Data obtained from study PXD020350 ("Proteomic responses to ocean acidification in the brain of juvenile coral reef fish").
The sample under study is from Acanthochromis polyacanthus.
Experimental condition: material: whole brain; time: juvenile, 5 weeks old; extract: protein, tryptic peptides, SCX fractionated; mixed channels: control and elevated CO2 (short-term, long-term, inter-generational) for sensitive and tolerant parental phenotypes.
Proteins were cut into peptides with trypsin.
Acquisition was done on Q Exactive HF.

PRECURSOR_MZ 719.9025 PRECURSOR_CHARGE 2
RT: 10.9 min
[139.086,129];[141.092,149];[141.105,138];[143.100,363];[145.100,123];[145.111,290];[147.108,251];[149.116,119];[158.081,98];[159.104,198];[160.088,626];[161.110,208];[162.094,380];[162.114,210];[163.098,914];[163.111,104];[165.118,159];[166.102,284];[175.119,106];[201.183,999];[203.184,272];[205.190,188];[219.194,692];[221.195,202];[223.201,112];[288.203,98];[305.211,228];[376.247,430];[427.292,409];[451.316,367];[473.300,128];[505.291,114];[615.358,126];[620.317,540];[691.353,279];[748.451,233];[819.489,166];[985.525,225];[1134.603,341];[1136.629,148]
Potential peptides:
* [+304.2054]-AEDAPAEK[+304.2054] (confidence 0.99)
PTMs: an iTRAQ 8-plex tag on the N-terminus and an iTRAQ 8-plex tag on K8
Calculated mass: 1437.7925 Da
Error: -1.4 ppm
Intensity explained: 21%
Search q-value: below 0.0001
From protein: Myristoylated alanine-rich C-kinase substrate (A0A3Q1FGA3)
Precursor neutral mass: 1437.790 Da
Residues whose order the peaks leave open: P5-E7
Identified fragments:
b3 620.317
b1 376.247
y1 451.316
b4 691.353
y4 748.451
intact tag 305.211
y5 819.489
b2 505.291